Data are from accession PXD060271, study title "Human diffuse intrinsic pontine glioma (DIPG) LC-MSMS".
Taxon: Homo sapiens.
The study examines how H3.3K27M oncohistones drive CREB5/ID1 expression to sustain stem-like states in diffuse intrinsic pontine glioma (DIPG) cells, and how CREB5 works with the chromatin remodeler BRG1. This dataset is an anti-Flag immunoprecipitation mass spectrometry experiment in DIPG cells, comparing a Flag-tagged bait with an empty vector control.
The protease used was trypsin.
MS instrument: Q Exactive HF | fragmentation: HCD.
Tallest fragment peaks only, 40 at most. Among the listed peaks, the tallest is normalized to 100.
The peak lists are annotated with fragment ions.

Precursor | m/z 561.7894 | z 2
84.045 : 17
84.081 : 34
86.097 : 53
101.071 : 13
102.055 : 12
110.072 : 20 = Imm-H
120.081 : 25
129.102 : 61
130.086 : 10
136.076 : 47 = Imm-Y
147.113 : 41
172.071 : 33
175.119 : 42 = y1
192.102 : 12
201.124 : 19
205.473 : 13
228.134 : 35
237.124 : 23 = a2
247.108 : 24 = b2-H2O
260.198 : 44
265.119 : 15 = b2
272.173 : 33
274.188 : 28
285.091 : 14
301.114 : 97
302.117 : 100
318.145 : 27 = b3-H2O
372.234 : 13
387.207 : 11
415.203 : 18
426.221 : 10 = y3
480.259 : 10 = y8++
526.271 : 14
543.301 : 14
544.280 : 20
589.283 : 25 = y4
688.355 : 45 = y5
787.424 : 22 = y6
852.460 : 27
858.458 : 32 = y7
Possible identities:
* YTAVVYHNR | almost certain, 99%
Formula: C51H75N15O14
Monoisotopic mass: 1121.5618 Da
Precursor mass error: +2.2 ppm
Share of listed intensity explained: 30%
Source protein: Dedicator of cytokinesis protein 7 (DOCK7, Q96N67)
Taxon: Homo sapiens
Neutral mass: 1121.564 Da
Peptide ends: one end was not made by the enzyme
Order not shown by the fragments: H7-N8